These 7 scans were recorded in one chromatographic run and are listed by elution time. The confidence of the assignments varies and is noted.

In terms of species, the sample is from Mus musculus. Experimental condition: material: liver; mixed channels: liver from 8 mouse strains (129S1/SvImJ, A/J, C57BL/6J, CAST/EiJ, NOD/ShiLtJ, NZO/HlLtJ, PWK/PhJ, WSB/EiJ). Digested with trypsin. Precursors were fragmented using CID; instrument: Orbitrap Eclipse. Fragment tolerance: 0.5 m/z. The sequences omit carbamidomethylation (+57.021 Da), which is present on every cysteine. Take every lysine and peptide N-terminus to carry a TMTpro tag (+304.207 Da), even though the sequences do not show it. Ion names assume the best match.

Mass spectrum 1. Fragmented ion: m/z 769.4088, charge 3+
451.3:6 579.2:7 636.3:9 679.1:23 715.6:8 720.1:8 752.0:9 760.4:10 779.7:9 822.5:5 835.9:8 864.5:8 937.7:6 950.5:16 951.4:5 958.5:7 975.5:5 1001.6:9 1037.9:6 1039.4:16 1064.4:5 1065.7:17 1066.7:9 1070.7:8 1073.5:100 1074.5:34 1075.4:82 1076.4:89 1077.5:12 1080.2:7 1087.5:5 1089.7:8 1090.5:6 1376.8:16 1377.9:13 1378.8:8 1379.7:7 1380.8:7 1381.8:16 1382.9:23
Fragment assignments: y10^2 = 679.1, b6 = 950.5, b11^2 = 779.7, y4 = 636.3, b13^2 = 864.5, b12^2 = 835.9, b10^2 = 715.6, y1 = 451.3, b6+i = 951.4
ID: SVTNEDVTQEQLGGAK and a sodium ion in place of a proton (+21.982 Da), position not fixed by the fragments - tentative

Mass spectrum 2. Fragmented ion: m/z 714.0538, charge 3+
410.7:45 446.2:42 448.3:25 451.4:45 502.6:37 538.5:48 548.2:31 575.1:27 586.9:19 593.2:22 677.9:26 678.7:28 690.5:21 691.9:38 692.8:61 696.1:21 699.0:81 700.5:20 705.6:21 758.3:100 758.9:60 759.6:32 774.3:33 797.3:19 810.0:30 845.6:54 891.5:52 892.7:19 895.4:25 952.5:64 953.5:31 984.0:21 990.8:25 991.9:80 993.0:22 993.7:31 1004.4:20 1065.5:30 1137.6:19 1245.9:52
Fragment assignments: y8 = 758.3, y10 = 952.5, b7 = 891.5, b12^2 = 691.9, y6 = 548.2, y10+i = 953.5, y11 = 1065.5, y9^2 = 448.3, y9 = 895.4, b19^2 = 984.0, b8 = 1004.4, b7+i = 892.7, b14^2 = 797.3
ID: TNVSGGAIALGHPLGGS[Formyl]GSR - doubtful or TNVSGGAIALGHPLGGSGS[Formyl]R - doubtful
The fragments leave the site open.

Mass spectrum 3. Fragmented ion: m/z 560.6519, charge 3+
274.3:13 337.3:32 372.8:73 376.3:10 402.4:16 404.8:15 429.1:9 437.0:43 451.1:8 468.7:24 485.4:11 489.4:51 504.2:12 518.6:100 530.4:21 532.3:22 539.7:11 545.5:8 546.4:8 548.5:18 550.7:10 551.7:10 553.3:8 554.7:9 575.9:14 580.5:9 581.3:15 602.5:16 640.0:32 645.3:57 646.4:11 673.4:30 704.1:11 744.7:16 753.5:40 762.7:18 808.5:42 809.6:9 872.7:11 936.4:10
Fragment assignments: b7^2 = 518.6, b5^2 = 372.8, y6 = 645.3, b2 = 489.4, b6^2 = 437.0, y7 = 808.5, b12^2 = 753.5, b10^2 = 640.0, b4^2 = 337.3, b4 = 673.4, y8^2 = 468.7, y5 = 530.4, b3 = 602.5, y3 = 402.4, b5 or b12-H2O^2 = 744.7, y7^2 = 404.8, b8^2 = 575.9, y2 = 274.3, y9^2 = 504.2, b6 = 872.7, y6+i = 646.4, b11^2 = 704.1, b1 = 376.3, y8 = 936.4, y7+i = 809.6
ID: ALIAAQYS[Formyl]GAQVR - fairly confident
Explained intensity: 80%; Stretches of unproven order: G9-A10

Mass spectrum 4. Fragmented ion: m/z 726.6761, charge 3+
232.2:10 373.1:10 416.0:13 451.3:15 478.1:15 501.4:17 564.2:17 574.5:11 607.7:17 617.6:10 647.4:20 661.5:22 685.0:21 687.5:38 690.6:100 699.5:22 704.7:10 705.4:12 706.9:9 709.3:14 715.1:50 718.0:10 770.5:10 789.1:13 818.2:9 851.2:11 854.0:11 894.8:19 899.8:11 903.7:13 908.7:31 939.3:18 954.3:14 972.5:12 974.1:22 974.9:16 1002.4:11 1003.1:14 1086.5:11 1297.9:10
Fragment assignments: b4 = 687.5, b14^2 = 908.7, b15^2 = 974.1, b10^2 = 647.4, y4 = 478.1, y8 = 972.5, b13^2 = 851.2, b16^2 = 1002.4, b3 = 574.5, b14-H2O^2 = 899.8, y9 = 1086.5, y12^2 = 718.0, y6 = 770.5, y2 = 232.2
ID: VGLIGSCTNSS[Formyl]YEDMGR - tentative or VGLIGSCTNS[Formyl]SYEDMGR - doubtful
The fragments leave the site open.

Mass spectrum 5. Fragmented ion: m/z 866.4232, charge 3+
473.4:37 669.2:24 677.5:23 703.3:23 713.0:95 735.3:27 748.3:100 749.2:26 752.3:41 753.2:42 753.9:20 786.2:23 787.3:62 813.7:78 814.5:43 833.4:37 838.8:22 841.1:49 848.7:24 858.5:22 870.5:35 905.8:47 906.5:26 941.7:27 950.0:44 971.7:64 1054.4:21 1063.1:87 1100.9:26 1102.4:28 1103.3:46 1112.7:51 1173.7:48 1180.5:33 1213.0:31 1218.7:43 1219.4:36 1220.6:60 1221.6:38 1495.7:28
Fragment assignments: b11^2 = 748.3, b10^2 = 713.0, b17^2 = 1063.1, y9 = 971.7, y7 = 787.3, b18^2 = 1112.7, y11 = 1173.7, y14^2 = 753.2, y4 = 473.4, b13^2 = 870.5, b11 = 1495.7, b15^2 = 941.7, b9^2 = 677.5, y19^3 = 703.3, y8 = 858.5, y19^2 or b17-H2O^2 = 1054.4
ID: ADRDES[Formyl]SPYAAMLAAQDVAQR - tentative or ADRDESS[Formyl]PYAAMLAAQDVAQR - tentative
The fragments leave the site open.

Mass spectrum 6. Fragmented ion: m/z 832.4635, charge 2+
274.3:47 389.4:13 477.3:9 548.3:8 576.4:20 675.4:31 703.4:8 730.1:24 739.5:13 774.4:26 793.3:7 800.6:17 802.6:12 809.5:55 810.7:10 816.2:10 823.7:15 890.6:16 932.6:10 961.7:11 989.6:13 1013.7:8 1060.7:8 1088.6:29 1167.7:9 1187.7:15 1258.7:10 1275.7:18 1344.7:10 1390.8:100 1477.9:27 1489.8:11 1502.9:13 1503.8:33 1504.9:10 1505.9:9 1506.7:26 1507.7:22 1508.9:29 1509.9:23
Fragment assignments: b11 = 1390.8, y2 = 274.3, b4 = 675.4, y10 = 1088.6, b3 = 576.4, b10 = 1275.7, y8 = 890.6, y11 = 1187.7, prec-H2O^2 = 823.7, y9 = 989.6, y3 = 389.4, b12 = 1489.8, y12 = 1258.7, b7 = 932.6, b2 = 477.3, b8-H2O = 1013.7, a3 = 548.3
ID: TAVVVGTVT[Formyl]DDVR - fairly confident
Explained intensity: 47%; Stretches of unproven order: G6-T7, V8-D10

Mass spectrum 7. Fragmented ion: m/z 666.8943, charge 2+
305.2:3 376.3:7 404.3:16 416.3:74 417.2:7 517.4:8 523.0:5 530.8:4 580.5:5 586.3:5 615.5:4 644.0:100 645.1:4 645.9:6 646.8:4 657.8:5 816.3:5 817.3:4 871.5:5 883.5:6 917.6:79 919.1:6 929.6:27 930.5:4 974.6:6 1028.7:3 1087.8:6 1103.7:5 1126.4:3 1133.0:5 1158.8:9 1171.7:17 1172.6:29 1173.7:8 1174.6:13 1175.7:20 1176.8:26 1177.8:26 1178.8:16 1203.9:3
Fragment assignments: b6 = 917.6, y4 = 416.3, y9 = 929.6, b1 = 404.3, b9 = 1158.8, b2 = 517.4, a1 = 376.3, y4+i = 417.2, b7 = 974.6, b8 = 1087.8, prec-H2O^2 = 657.8, y9+i = 930.5
ID: VLS[Formyl]IGDGIAR - leaning